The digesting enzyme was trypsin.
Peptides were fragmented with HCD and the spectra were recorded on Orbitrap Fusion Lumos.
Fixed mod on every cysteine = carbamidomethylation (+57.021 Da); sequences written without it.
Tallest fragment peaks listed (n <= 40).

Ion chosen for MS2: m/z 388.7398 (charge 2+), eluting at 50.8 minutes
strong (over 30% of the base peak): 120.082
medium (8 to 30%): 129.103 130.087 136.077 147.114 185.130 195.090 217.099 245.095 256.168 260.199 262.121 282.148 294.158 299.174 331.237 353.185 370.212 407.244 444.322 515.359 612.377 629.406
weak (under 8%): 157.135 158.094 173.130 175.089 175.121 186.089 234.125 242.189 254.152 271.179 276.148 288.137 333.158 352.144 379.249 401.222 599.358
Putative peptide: FNALALK
Est. probability: 0.99
Modified residues: none
Molecular formula: C37H61N9O9
Mass error: +7.5 ppm
Intensity explained: 72%
Residues whose order the peaks leave open: none
Matched peaks: 147.114 [y1] | 260.199 [y2] | 331.237 [y3] | 444.322 [y4] | 515.359 [y5] | 629.406 [y6] | 262.121 [b2] | 333.158 [b3] | 129.103 [y1-H2O] | 130.087 [y1-NH3] | 242.189 [y2-H2O] | 612.377 [y6-NH3] | 245.095 [b2-NH3] | 234.125 [a2] | 157.135 [int AL-CO] | 158.094 [int NA-CO] | 185.130 [int AL] | 186.089 [int NA] | 256.168 [int ALA] | 299.174 [int NAL] | 370.212 [int NALA] | 120.082 [imm F]